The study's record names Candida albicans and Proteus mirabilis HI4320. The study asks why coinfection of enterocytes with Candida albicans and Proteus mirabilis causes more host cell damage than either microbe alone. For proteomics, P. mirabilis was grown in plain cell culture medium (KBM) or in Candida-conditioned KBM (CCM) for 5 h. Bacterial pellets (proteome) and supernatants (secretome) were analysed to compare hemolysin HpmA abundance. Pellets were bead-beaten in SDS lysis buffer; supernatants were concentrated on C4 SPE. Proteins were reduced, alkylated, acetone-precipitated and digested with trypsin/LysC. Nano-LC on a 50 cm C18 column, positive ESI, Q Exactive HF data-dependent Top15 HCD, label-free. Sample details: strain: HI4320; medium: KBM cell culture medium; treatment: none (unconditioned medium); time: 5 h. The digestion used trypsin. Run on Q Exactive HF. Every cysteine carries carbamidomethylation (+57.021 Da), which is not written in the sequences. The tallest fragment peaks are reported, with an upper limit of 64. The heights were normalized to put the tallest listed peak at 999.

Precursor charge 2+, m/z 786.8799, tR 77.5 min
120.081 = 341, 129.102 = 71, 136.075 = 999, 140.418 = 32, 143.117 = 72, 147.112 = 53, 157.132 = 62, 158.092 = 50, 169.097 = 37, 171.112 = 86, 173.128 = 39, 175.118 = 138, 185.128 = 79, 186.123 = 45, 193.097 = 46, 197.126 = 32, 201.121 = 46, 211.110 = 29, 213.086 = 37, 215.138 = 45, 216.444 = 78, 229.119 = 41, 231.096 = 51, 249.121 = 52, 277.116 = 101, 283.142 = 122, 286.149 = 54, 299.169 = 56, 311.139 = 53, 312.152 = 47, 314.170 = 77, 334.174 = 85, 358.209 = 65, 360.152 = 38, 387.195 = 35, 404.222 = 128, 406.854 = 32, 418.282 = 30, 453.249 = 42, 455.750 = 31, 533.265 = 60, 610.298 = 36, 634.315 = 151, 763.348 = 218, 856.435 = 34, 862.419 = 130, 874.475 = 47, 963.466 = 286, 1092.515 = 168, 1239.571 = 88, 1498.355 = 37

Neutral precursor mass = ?
Result 1571.745 Da; calc: (m/z − 1.00728) × 2.

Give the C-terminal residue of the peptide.
That is arginine (R).

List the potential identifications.
LGYFETVETETQR
Conf.: almost certain, 99%
Lower-ranked matches: none in contention

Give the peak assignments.
120.081 imm. F | 136.075 imm. Y | 143.117 a2 | 158.092 y1-NH3 | 171.112 b2 | 173.128 int(TV-CO) | 175.118 y1 | 201.121 int(TV) | 213.086 int(ET-H2O) | 229.119 int(VE) | 231.096 int(ET) | 249.121 int(FE-CO) | 277.116 int(FE) | 283.142 int(YF-CO) | 286.149 y2-NH3 | 311.139 int(YF) | 334.174 b3 | 387.195 y3-NH3 | 404.222 y3 | 533.265 y4 | 634.315 y5 | 763.348 y6 | 862.419 y7 | 963.466 y8 | 1092.515 y9 | 1239.571 y10

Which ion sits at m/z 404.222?
The peak at m/z 404.222 is assigned to y3, which represents the last 3 residues (TQR), charge 1+.

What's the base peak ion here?
That's imm. Y at m/z 136.075, in other words the immonium ion of tyrosine.

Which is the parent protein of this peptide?
Outer membrane protein assembly factor BamA (yaeT, B4F262, Proteus mirabilis), residues 392 to 404.